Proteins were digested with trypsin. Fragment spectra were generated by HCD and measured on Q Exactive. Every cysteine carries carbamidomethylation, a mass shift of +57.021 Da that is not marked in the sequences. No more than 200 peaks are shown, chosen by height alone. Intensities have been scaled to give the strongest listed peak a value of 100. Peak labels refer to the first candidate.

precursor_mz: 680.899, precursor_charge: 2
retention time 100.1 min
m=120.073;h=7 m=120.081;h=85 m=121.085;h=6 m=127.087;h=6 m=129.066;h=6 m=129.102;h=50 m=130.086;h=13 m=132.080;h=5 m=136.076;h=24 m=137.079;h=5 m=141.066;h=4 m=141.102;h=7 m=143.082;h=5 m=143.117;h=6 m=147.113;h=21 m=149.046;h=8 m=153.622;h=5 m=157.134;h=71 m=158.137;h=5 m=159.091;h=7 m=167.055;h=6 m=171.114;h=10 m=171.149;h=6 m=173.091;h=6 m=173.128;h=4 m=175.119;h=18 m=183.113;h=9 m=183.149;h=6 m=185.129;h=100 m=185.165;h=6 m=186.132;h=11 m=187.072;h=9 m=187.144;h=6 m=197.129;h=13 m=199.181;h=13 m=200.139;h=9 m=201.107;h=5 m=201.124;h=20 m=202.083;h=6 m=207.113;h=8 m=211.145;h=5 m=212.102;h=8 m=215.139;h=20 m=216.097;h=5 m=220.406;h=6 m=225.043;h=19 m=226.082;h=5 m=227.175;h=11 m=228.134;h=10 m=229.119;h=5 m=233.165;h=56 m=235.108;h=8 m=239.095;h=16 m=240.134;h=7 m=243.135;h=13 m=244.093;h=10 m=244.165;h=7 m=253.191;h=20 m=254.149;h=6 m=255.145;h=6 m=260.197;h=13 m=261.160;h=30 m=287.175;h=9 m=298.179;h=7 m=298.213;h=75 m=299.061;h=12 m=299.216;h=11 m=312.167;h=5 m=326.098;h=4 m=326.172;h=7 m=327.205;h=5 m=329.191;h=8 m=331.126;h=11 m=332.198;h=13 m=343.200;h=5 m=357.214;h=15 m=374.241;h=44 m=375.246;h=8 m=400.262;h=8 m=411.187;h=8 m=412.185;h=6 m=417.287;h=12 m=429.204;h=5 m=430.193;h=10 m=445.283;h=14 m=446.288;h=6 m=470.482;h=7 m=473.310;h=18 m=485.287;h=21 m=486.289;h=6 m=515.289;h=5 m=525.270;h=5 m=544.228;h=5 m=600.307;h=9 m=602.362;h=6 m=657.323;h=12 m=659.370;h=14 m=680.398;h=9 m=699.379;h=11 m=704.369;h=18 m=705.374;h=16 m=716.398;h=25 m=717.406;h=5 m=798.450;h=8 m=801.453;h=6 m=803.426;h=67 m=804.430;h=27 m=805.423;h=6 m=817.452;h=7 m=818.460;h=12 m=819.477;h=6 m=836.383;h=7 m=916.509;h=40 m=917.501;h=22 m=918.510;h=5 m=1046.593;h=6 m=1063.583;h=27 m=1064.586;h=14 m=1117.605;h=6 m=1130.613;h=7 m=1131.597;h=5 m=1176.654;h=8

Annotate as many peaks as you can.
147.113 -> y(1) +K, 260.197 -> y(2) +L, 374.241 -> y(3) +N, 473.310 -> y(4) +V, 659.370 -> y(6) +GE, 716.398 -> y(7) +G, 803.426 -> y(8) +S, 916.509 -> y(9) +I, 1063.583 -> y(10) +F, 1176.654 -> y(11) +L, 185.129 -> b(2) +AL, 298.213 -> b(3) +L, 445.283 -> b(4) +F, 129.102 -> y(1)-H2O, 130.086 -> y(1)-NH3, 357.214 -> y(3)-NH3, 699.379 -> y(7)-NH3, 157.134 -> a(2), 417.287 -> a(4), 173.128 -> internal-IS-CO, 183.113 -> internal-IS-H2O, 187.072 -> internal-GE, 199.181 -> internal-LL-CO, 200.139 -> internal-NL-CO, 201.124 -> internal-IS, 202.083 -> internal-SGG, 226.082 -> internal-GGE-H2O, 227.175 -> internal-LL, 228.134 -> internal-NL, 229.119 -> internal-EV, 233.165 -> internal-LF-CO, 244.093 -> internal-GGE, 261.160 -> internal-LF, 327.205 -> internal-VNL, 331.126 -> internal-SGGE, 120.081 -> imm(F), 121.085 -> imm(F)+i, 158.137 -> a(2)+i, 186.132 -> b(2)+i, 299.216 -> b(3)+i, 375.246 -> y(3)+i, 446.288 -> b(4)+i, 717.406 -> y(7)+i, 804.430 -> y(8)+i, 1064.586 -> y(10)+i

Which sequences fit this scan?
{"ALLFISGGEVNLK": 0.90}

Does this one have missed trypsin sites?
No site was missed.

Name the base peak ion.
At m/z 185.129: b(2), corresponding to the first 2 residues (AL), charge 1+.